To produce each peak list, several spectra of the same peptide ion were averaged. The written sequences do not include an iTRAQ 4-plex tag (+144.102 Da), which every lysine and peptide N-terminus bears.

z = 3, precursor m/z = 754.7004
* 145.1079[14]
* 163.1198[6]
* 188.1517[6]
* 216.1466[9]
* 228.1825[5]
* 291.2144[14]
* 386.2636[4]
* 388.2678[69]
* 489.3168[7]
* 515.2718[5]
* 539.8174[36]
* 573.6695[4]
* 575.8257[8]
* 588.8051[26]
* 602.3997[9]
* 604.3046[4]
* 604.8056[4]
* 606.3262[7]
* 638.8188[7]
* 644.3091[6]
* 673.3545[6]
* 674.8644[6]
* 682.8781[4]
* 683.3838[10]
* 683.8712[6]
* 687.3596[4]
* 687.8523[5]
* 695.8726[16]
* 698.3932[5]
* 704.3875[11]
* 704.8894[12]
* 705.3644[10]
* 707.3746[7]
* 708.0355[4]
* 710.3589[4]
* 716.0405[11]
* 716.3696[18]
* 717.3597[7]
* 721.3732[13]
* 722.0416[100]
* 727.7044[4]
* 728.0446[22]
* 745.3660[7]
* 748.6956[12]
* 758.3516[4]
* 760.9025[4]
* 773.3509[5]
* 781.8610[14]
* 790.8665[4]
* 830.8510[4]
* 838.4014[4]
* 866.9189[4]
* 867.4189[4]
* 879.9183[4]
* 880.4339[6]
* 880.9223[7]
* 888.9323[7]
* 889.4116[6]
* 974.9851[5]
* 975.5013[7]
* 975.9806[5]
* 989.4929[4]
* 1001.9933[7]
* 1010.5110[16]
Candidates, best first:
1. ANGQENGHVRS(ph)NGDLTPK	0.99
Calculated mass: 2261.0794 Da; Explained intensity: 48%; Bonds covered: 10 of 17; Protein: MARCKS-related protein (Marcksl1, P28667); Residues: 26-43; Species: Mus musculus; Order not shown by the fragments: N2-Q4, G7-R10, S11-G13
Explained peaks: 291.2144 -> y1, 388.2678 -> y2, 489.3168 -> y3, 602.3997 -> y4, 216.1466 -> b1, 515.2718 -> b4, 644.3091 -> b5, 758.3516 -> b6, 604.3046 -> b10^2+, 773.3509 -> b13^2+, 830.8510 -> b14^2+, 760.9025 -> y13-H3PO4^2+, 974.9851 -> y17-H3PO4^2+, 638.8188 -> b11-H3PO4^2+, 781.8610 -> b14-H3PO4^2+, 838.4014 -> b15-H3PO4^2+, 888.9323 -> b16-H3PO4^2+, 188.1517 -> a1, 722.0416 -> parent-H3PO4^3+, 748.6956 -> parent-H2O^3+, 145.1079 -> intact tag, 604.8056 -> b10^2+ iso1, 975.5013 -> y17-H3PO4^2+ iso1

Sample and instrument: The sample analysed here came from Mus musculus. Method used for fragmentation: HCD.